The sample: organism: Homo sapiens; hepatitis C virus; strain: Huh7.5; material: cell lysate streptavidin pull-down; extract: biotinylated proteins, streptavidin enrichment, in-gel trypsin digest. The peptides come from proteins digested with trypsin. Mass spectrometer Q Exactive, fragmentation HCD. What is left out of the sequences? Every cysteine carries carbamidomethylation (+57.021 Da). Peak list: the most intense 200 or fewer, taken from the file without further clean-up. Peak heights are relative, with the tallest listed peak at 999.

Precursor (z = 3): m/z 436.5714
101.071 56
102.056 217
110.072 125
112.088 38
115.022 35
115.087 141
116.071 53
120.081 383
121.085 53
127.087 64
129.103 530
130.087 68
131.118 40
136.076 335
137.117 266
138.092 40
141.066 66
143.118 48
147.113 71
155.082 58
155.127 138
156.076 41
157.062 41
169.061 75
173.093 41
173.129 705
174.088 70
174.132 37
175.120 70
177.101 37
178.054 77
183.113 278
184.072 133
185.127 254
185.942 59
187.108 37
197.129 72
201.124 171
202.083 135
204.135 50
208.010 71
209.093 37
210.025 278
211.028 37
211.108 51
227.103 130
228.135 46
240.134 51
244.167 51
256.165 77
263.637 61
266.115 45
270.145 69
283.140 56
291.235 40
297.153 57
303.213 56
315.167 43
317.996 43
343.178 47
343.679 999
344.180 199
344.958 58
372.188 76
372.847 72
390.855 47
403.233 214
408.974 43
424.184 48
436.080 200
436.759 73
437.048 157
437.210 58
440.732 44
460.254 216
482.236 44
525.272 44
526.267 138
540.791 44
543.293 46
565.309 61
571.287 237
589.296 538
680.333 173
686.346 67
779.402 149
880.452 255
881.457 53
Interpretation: INSITVDNCK[+8.0142]K[+8.0142] - 99%
Formula: C41[13C]12H94N12[15N]4O19S
Monoisotopic mass: 1306.6886 Da
Precursor mass error: +2.9 ppm
Matched intensity: 18%
From protein: Adenylyl cyclase-associated protein 1 (CAP1, Q01518)
Stretches of unproven order: I1-N2, N8-C9
Labelled peaks:
155.127  y1
291.235  y2
565.309  y4
680.333  y5
779.402  y6
880.452  y7
440.732  y7++
540.791  y9++
228.135  b2
315.167  b3
137.117  y1-H2O
589.296  y10-NH3++
211.108  b2-NH3
297.153  b3-H2O
881.457  y7 13C